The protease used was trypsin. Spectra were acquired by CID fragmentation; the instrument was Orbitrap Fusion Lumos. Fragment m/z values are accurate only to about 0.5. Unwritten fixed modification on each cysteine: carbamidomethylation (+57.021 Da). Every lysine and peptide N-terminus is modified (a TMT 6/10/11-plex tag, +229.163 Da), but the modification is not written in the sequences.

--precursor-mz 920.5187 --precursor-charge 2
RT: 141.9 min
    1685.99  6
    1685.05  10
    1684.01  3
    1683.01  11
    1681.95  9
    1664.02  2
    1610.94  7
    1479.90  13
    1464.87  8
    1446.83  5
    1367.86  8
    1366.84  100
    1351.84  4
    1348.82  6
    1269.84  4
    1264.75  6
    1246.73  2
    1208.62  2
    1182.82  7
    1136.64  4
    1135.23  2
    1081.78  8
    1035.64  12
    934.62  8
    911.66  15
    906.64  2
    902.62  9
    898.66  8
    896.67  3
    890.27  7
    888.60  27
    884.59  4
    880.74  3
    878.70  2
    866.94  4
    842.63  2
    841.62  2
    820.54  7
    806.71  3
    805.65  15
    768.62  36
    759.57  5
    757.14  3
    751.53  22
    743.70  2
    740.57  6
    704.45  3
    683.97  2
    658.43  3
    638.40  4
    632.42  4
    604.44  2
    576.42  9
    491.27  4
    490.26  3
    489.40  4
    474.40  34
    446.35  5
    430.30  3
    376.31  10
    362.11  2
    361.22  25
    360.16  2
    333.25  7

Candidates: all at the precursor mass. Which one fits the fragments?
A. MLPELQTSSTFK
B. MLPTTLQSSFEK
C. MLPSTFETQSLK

It's C: MLPSTFETQSLK. Counting the matched b and y ions gives 9 for A, 9 for B and 23 for C.

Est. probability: 0.99
Identified fragments: 333.25 a1, 361.22 b1, 362.11 b1 iso1, 376.31 y1, 446.35 a2, 474.40 b2, 489.40 y2, 576.42 y3, 658.43 b4, 683.97 y10++, 704.45 y4, 740.57 y11++, 759.57 b5, 805.65 y5, 806.71 y5 iso1, 888.60 b6-H2O, 906.64 b6, 911.66 prec-H2O++, 934.62 y6, 1035.64 b7, 1081.78 y7, 1136.64 b8, 1182.82 y8, 1246.73 b9-H2O, 1264.75 b9, 1269.84 y9, 1348.82 y10-H2O, 1351.84 b10, 1366.84 y10, 1367.86 y10 iso1, 1446.83 b11-H2O, 1464.87 b11, 1479.90 y11